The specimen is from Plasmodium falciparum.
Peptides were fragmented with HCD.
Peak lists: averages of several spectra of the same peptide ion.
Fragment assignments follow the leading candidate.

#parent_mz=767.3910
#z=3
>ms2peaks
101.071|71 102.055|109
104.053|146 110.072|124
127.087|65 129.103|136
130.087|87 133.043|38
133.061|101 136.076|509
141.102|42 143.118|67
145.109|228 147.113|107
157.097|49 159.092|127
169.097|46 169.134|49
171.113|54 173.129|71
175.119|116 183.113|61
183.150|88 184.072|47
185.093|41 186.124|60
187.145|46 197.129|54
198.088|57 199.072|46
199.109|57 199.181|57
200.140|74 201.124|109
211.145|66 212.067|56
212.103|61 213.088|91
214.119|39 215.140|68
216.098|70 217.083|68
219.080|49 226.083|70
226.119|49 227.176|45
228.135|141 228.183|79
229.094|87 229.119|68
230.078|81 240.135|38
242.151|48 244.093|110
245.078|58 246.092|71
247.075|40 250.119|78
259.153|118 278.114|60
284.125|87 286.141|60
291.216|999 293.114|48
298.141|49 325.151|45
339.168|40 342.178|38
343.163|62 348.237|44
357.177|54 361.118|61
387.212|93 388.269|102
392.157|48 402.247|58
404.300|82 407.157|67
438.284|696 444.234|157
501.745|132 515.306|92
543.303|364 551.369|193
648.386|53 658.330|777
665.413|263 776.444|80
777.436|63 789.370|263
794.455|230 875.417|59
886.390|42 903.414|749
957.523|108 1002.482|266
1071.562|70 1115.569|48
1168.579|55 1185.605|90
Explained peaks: 291.216 y1 +K(+144.10) | 438.284 y2 +F | 551.369 y3 +L | 665.413 y4 +N | 794.455 y5 +E | 957.523 y6 +Y | 1071.562 y7 +N | 1185.605 y8 +N | 259.153 b1 +(+144.10)-N | 387.212 b2 +Q | 444.234 b3 +G | 543.303 b4 +V | 658.330 b5 +D | 789.370 b6 +M | 903.414 b7 +N | 1002.482 b8 +V | 1115.569 b9 +L | 648.386 y4-17 | 776.444 y5-18 | 777.436 y5-17 | 1168.579 y8-17 | 886.390 b7-17 | 515.306 a4 | 875.417 a7 | 129.103 GV-28 internal | 157.097 GV internal | 186.124 NV-28 internal | 200.140 LN-28 internal | 214.119 NV internal | 216.098 EN-28 internal | 219.080 DM-28 internal | 226.083 EN-18 internal | 228.135 LN internal | 229.094 NN internal | 244.093 EN internal | 246.092 MN internal | 247.075 DM internal | 250.119 NY-28 internal | 278.114 NY internal | 293.114 YE internal | 339.168 ENL-18 internal | 342.178 LNN internal | 357.177 ENL internal | 361.118 DMN internal | 392.157 NNY internal | 407.157 NYE internal | 101.071 Q immonium | 102.055 E immonium | 104.053 M immonium | 136.076 Y immonium | 145.109 whole tag
Best hit: (+144.10)-NQGVDMNVLNNYENLFK(+144.10)
Confidence: almost certain, 99%
Modifications: an iTRAQ 4-plex tag on the N-terminus and an iTRAQ 4-plex tag on K17
Molecular formula: C95[13C]6H158N26[15N]2O31S
Theoretical neutral mass: 2299.1511 Da
Share of listed intensity explained: 72%
Protein: Merozoite surface protein 9 (MSP9, Q8I5D2)